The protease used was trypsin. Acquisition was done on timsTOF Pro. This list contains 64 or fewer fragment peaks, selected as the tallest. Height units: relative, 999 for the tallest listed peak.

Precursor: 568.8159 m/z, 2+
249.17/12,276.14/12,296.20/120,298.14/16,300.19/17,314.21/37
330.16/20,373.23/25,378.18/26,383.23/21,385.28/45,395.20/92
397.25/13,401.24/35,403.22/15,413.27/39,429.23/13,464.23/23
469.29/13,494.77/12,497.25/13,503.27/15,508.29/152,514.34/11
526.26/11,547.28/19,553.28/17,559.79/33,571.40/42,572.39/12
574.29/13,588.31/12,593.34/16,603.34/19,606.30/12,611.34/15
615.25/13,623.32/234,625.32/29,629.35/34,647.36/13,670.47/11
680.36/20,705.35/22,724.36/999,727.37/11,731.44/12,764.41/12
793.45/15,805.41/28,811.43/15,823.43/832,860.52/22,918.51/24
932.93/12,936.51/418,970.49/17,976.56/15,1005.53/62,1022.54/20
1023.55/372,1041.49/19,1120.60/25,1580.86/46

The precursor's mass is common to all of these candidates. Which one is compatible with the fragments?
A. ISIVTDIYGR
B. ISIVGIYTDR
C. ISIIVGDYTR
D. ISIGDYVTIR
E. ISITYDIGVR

Choose A, ISIVTDIYGR.

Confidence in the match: 99%
Fragment ions: 395.20 y3 +YGR, 508.29 y4 +I, 623.32 y5 +D, 724.36 y6 +T, 823.43 y7 +V, 936.51 y8 +I, 1023.55 y9 +S, 314.21 b3 +ISI, 413.27 b4 +V, 629.35 b6 +TD, 378.18 y3-NH3, 805.41 y7-H2O, 403.22 y7-H2O++, 918.51 y8-H2O, 1005.53 y9-H2O, 503.27 y9-H2O++, 296.20 b3-H2O, 611.34 b6-H2O, 385.28 a4, 300.19 SIV internal, 429.23 IVTD internal